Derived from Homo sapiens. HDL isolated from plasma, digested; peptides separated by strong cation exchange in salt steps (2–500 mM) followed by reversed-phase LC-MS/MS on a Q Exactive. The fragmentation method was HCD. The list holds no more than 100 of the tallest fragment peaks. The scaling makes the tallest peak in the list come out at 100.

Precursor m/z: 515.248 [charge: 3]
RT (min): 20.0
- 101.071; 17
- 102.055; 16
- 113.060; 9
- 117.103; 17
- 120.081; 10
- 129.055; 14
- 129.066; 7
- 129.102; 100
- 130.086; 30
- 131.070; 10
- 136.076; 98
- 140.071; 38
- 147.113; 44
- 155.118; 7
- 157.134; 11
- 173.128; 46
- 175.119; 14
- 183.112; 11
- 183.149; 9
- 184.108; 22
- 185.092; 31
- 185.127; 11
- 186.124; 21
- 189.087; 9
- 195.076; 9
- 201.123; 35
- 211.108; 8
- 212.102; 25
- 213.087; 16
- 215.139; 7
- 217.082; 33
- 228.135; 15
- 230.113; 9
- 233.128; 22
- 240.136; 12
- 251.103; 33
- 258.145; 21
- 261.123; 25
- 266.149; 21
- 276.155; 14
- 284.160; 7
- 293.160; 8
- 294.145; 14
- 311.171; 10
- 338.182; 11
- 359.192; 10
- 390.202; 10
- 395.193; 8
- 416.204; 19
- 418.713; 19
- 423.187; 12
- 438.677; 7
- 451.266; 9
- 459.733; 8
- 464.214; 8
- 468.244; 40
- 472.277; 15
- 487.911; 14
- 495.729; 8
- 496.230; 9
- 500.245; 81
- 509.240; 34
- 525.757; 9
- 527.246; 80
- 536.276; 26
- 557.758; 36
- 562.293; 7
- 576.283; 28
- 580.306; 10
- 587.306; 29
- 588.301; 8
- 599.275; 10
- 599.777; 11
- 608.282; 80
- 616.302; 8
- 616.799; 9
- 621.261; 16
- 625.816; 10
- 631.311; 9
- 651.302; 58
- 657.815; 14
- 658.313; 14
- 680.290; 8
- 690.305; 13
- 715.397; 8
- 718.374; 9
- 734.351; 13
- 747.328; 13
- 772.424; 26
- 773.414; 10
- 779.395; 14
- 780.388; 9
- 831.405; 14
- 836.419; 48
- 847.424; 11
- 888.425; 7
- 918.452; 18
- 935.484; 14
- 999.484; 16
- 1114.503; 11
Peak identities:
ion	m/z
y1 +K	147.113
y2 +E	276.155
y3 +M[+15.9949]	423.187
y4 +L	536.276
y5 +D	651.302
y6 +K	779.395
y6²⁺	390.202
y7 +G	836.419
y7²⁺	418.713
y8 +Y	999.484
y8²⁺	500.245
y9 +D	1114.503
y9²⁺	557.758
y10²⁺ +T	608.282
y11²⁺ +V	657.815
b2 +QT	230.113
y1-H2O	129.102
y1-NH3	130.086
y2-H2O	258.145
y3-CH4SO	359.192
y4-CH4SO	472.277
y5-CH4SO	587.306
y6-CH4SO	715.397
y7-CH4SO	772.424
y8-CH4SO	935.484
y8-CH4SO²⁺	468.244
y9-CH4SO²⁺	525.757
y10-CH4SO²⁺	576.283
y10-H2O²⁺	599.275
y11-CH4SO²⁺	625.816
b2-NH3	213.087
b3-H2O	311.171
b5-H2O	527.246
b6-H2O	690.305
b7-H2O	747.328
b9-H2O²⁺	495.729
a1	101.071
p-H2O³⁺	509.240
int TV-CO	173.128
int TV-H2O	183.112
int GK	186.124
int TD-CO	189.087
int TV	201.123
int TD	217.082
int DYGK	464.214
Imm-E	102.055
Imm-Y	136.076
b9-H2O²⁺ isotope	496.230
y10-H2O²⁺ isotope	599.777
y11²⁺ isotope	658.313
Potential peptides:
* QTVTDYGKDLM[+15.9949]EK | confident, 99%
Formula: C65H106N16O25S
Backbone bonds with an ion: 11 of 12
Source protein: Apolipoprotein A-II (APOA2, P02652)
Measured neutral mass: 1542.722 Da